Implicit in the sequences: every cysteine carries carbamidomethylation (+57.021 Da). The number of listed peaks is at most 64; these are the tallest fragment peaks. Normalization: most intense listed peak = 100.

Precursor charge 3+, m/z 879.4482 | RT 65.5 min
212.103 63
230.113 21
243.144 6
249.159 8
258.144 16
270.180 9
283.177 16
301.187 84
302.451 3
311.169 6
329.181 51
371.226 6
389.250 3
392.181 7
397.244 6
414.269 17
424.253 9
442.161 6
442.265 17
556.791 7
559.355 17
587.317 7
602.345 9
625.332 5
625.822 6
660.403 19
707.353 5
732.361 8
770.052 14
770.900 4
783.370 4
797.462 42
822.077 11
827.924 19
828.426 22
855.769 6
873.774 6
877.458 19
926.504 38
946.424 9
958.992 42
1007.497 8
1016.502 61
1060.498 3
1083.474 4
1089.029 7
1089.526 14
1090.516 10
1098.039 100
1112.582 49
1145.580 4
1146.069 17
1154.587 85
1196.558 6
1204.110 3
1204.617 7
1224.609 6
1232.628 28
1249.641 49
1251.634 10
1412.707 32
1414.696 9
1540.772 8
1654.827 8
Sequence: ATGVLYDYVNKYHWEHTGLTLR - 99%
PTMs: none
Chemical formula: C122H178N32O34
Precursor error: +1.7 ppm
Backbone bonds with an ion: 18 of 21
Precursor neutral mass: 2635.323 Da
Stretches of unproven order: G18-L19, T20-R22
Marked peaks: 212.103 is b3-18, 230.113 is b3, 243.144 is int NK, 258.144 is int TGV, 270.180 is int GVL, 301.187 is a4, 311.169 is b4-18, 329.181 is b4, 371.226 is int TGVL, 389.250 is y3, 392.181 is int LYD, 414.269 is a5, 424.253 is b5-18, 442.161 is int YDY, 442.265 is b5, 556.791 is y9^2, 559.355 is y5, 587.317 is b6-18, 660.403 is y6, 770.900 is y12^2, 797.462 is y7, 827.924 is y13^2, 828.426 is y13^2 iso1, 855.769 is y21^3, 873.774 is precursor-17^3, 877.458 is y14^2, 926.504 is y8, 958.992 is y15^2, 1007.497 is y16-18^2, 1016.502 is y16^2, 1089.029 is y17-18^2, 1089.526 is y17-17^2, 1098.039 is y17^2, 1112.582 is y9, 1145.580 is y18-18^2, 1146.069 is y18-17^2, 1154.587 is y18^2, 1204.110 is y19^2, 1204.617 is y19^2 iso1, 1232.628 is y20^2, 1249.641 is y10, 1412.707 is y11, 1654.827 is y13

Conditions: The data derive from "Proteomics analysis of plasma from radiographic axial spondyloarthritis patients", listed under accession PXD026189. Origin (species): Homo sapiens. Recorded for this sample: material: depleted plasma; treatment: adalimumab; clinical group: axial spondyloarthritis, non-responder. The digesting enzyme was trypsin. Analysis was carried out on Q Exactive HF.